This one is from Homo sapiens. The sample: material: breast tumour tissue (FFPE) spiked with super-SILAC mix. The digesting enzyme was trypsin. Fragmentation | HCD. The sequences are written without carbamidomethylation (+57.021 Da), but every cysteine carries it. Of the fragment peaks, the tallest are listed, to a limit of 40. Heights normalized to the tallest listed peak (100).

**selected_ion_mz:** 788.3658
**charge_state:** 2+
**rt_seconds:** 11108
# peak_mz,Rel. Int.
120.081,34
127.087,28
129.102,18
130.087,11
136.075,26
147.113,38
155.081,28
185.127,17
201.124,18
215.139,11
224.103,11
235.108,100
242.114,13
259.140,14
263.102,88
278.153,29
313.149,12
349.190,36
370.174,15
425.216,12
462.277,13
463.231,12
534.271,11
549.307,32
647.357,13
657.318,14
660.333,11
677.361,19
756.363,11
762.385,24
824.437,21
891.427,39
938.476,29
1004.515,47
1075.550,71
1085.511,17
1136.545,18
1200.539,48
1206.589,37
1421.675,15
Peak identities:
147.113: y1 +K
278.153: y2 +M
349.190: y3 +A
462.277: y4 +L
549.307: y5 +S
677.361: y6 +Q
824.437: y7 +F
938.476: y8 +N
1085.511: y9 +M(ox)
1200.539: y10 +D
657.318: y11²⁺ +L
263.102: b2 +DF
129.102: y1-H2O
130.087: y1-NH3
660.333: y6-NH3
1136.545: y10-CH4SO
235.108: a2
756.363: precursor-CH4SO²⁺
185.127: internal-LA
201.124: internal-SL
120.081: imm(F)
Best hit: DFLDM(ox)NFQSLAMK (0.99)
Formula: C69H106N16O22S2
Error: +3.9 ppm
Explained intensity: 59%
Protein: RelA-associated inhibitor (PPP1R13L, Q8WUF5)
Protein positions: 11-23
Order not fixed by the main ion series: D1-F2